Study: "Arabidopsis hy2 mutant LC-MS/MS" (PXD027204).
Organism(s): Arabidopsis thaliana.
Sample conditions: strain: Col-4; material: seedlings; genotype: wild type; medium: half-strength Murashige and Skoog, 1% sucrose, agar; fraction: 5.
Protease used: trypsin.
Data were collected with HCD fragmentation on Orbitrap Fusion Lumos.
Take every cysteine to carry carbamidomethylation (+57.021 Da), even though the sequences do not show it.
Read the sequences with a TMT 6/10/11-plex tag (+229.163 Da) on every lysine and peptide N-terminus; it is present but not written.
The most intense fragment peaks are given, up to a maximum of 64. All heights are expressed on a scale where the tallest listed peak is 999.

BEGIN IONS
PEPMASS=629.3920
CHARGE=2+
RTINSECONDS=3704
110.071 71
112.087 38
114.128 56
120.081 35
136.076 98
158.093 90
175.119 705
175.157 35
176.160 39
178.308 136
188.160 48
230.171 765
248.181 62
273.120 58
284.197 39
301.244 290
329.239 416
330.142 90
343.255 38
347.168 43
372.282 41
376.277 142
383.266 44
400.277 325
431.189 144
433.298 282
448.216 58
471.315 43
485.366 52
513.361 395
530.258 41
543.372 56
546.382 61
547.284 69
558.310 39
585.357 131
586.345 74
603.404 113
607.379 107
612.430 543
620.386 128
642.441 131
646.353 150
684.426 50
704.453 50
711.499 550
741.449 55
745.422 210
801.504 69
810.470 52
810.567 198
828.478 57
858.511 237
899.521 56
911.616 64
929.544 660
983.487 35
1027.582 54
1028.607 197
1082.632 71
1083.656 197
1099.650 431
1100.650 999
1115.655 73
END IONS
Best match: VALVVVTGDR
Match confidence: confident, 99%
Molecular formula: C53[13C]4H101N14[15N]O16
Monoisotopic mass: 1256.7655 Da
Precursor error: +3.1 ppm
Matched intensity: 62%
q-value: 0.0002
Neutral mass: 1256.769 Da
Residues the ladder does not order: G8-D9
Matched peaks: imm. R-NH3 (112.087) | y1-NH3 (158.093) | y1 (175.119) | whole tag (230.171) | y2-NH3 (273.120) | internal ALV (284.197) | a1 (301.244) | b1 (329.239) | y3-NH3 (330.142) | y3 (347.168) | a2 (372.282) | internal ALVV (383.266) | b2 (400.277) | y4-NH3 (431.189) | y4 (448.216) | a3 (485.366) | b3 (513.361) | y5-NH3 (530.258) | y5 (547.284) | b4 (612.430) | p-H2O 2+ (620.386) | y6 (646.353) | b5 (711.499) | y7 (745.422) | b6 (810.567) | y8 (858.511) | b7 (911.616) | y9 (929.544) | b9 (1083.656)